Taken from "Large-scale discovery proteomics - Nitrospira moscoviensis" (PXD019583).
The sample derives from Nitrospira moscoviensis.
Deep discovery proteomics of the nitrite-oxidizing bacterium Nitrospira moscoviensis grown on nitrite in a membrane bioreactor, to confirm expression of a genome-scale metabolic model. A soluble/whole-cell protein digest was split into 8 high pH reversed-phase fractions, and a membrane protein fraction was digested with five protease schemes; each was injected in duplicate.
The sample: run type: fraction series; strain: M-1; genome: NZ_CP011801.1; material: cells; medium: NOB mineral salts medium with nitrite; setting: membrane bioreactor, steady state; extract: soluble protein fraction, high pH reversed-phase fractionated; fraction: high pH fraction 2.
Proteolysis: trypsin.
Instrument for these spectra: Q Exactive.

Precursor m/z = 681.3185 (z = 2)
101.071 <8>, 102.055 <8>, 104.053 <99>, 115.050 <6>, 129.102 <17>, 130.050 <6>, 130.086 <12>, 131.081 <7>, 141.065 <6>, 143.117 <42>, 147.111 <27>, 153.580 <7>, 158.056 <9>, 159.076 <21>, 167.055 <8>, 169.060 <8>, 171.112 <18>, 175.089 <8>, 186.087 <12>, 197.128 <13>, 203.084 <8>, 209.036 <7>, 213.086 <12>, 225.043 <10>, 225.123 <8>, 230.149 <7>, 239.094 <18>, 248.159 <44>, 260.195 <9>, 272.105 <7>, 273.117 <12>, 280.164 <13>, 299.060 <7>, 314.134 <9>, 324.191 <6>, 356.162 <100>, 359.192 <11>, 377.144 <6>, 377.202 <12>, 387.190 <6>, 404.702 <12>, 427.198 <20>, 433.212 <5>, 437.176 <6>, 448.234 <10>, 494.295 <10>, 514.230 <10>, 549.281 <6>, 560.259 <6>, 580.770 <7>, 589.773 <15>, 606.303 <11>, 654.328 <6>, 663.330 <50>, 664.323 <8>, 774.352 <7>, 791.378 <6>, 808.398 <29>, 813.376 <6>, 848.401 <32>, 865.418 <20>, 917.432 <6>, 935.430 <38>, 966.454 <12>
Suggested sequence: (-17.03)-QLMASGQGGTAETK, probability 99%
Modified residues: cyclisation to pyroglutamate on the N-terminus
Precursor mass error: -5.0 ppm
Bond coverage: 12 of 13
Source protein: RNA polymerase, sigma-54 (Sigma N) factor (rpoN, A0A0K2G9L8)
Organism: Nitrospira moscoviensis
Peak labels:
147.111	y1+
248.159	y2+
377.202	y3+
448.234	y4+
549.281	y5+
606.303	y6+
663.330	y7+
791.378	y8+
848.401	y9+
935.430	y10+
225.123	b2+
356.162	b3+
427.198	b4+
514.230	b5+
129.102	y1-H2O+
130.086	y1-NH3+
230.149	y2-H2O+
359.192	y3-H2O+
774.352	y8-NH3+
387.190	y8-H2O++
917.432	y10-H2O+
560.259	y12-H2O++
197.128	a2+
115.050	internal GG
131.081	internal AS-CO
141.065	internal AS-H2O
159.076	internal AS
175.089	internal MA-CO
186.087	internal GQ
203.084	internal MA
273.117	internal SGQ
101.071	Imm-Q
102.055	Imm-E
104.053	Imm-M